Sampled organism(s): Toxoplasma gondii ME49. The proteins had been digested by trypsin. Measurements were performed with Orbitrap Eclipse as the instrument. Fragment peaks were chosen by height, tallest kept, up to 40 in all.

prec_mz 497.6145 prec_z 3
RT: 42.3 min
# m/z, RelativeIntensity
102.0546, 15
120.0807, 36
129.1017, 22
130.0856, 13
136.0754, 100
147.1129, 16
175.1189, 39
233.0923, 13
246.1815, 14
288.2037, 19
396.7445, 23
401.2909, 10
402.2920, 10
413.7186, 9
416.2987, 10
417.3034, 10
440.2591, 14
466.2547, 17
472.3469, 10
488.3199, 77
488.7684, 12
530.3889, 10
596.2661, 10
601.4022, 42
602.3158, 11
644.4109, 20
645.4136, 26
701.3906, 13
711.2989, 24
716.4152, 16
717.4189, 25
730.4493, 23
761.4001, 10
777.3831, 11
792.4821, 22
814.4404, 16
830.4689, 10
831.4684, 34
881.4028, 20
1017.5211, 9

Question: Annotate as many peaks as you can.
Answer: 175.1189 y1 +R; 288.2037 y2 +L; 401.2909 y3 +L; 488.3199 y4 +S; 601.4022 y5 +L; 730.4493 y6 +E; 761.4001 b6; 602.3158 b10++; 102.0546 imm. E

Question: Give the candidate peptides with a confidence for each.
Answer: M(ox)KKVEEELSLLR
Estimated confidence: 99%

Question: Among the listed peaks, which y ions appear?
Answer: y1, y2, y3, y4, y5 and y6.

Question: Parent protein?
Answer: Dense granule protein 3 (GRA3, B6KEU8), residues 112 to 123.

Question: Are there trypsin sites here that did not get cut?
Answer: After K2 and K3; 2 in total.